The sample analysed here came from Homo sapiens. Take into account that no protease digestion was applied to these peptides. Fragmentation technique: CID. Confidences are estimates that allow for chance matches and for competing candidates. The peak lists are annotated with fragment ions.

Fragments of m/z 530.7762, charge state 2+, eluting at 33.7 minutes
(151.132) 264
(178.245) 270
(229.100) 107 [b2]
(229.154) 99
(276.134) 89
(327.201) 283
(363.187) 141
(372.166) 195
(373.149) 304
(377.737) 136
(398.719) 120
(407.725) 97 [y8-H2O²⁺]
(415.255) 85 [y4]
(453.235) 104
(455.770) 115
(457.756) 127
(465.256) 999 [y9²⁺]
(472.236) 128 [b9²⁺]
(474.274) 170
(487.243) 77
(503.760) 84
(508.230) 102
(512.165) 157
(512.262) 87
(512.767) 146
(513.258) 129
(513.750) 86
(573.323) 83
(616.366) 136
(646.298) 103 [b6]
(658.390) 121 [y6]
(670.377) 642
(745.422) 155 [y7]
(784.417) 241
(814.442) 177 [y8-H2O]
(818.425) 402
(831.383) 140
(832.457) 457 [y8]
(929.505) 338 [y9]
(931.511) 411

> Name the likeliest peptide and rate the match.
MPSSSRPLSV
Reliability: 99%